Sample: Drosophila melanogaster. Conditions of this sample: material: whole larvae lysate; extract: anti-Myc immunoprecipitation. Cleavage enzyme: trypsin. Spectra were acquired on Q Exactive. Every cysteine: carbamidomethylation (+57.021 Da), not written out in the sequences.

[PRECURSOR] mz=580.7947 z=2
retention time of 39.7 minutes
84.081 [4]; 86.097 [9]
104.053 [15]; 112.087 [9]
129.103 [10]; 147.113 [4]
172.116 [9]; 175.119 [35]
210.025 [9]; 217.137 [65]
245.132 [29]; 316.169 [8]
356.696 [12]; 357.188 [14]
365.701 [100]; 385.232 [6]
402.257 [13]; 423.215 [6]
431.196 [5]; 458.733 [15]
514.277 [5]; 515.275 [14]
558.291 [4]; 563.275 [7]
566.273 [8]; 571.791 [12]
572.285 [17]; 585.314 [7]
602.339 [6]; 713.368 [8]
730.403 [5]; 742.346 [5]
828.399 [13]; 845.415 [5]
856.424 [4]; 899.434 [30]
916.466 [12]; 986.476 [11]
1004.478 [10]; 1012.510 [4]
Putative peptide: MLADQAEARR [confident, 99%]
Chemical formula: C46H81N17O16S
Calculated monoisotopic mass: 1159.5768 Da
Error: -1.7 ppm
Explained intensity: 86%
Bond coverage: 7 of 9
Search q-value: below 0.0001
Protein match: Large ribosomal subunit protein eL19 (RpL19, P36241)
Protein's organism: Drosophila melanogaster
Observed mass: 1159.575 Da
Identified fragments: {"y1": 175.119, "y3": 402.257, "y5": 602.339, "y6(2+)": 365.701, "y7": 845.415, "y7(2+)": 423.215, "y8": 916.466, "y8(2+)": 458.733, "y9(2+)": 515.275, "b2": 245.132, "b3": 316.169, "b4": 431.196, "b9": 986.476, "y3-NH3": 385.232, "y4-NH3": 514.277, "y5-NH3": 585.314, "y6-NH3": 713.368, "y6-H2O(2+)": 356.696, "y6-NH3(2+)": 357.188, "y7-NH3": 828.399, "y8-NH3": 899.434, "y9-NH3": 1012.510, "a2": 217.137, "parent-H2O(2+)": 571.791, "parent-NH3(2+)": 572.285, "imm L/I": 86.097, "imm M": 104.053, "imm R-NH3": 112.087}